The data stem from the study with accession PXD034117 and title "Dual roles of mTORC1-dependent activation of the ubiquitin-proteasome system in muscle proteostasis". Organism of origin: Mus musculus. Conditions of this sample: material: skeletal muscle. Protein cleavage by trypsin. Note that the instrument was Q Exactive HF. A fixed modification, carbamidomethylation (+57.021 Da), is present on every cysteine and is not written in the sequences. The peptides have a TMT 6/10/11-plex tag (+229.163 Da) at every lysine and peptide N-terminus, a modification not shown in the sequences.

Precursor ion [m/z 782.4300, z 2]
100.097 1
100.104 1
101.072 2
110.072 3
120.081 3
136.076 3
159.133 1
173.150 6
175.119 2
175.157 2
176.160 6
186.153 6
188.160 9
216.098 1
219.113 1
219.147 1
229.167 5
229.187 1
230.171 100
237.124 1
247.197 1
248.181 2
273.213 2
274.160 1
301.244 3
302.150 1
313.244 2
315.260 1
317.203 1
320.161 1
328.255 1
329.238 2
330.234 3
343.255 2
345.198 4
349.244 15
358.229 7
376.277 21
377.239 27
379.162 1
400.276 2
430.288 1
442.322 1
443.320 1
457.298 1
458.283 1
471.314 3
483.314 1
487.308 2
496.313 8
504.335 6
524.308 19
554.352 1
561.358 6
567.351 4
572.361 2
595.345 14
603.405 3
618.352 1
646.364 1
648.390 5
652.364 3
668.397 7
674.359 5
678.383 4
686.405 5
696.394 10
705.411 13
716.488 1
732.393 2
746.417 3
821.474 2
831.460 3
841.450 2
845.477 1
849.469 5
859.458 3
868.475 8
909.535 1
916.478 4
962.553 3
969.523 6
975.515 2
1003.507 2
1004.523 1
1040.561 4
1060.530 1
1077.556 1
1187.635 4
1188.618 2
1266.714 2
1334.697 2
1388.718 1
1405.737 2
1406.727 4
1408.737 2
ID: FFATYGSGQK
Probability: 90%
Modified residues: only the fixed ones
Error: -2.8 ppm
Bonds covered: 9 of 9
Source protein: Small ribosomal subunit protein mS23 (Mrps23, Q8VE22)
Measured neutral mass: 1562.845 Da
Annotated peaks:
  376.277 y1
  504.335 y2
  561.358 y3
  648.390 y4
  705.411 y5
  868.475 y6
  969.523 y7
  1040.561 y8
  1187.635 y9
  377.239 b1
  524.308 b2
  595.345 b3
  696.394 b4
  859.458 b5
  916.478 b6
  1003.507 b7
  1060.530 b8
  487.308 y2-NH3
  678.383 b4-H2O
  841.450 b5-H2O
  349.244 a1
  496.313 a2
  567.351 a3
  668.397 a4
  831.460 a5
  975.515 a7
  219.113 internal-FA
  302.150 internal-FAT-H2O
  320.161 internal-FAT
  101.072 immonium Q
  120.081 immonium F
  136.076 immonium Y
  230.171 tag ion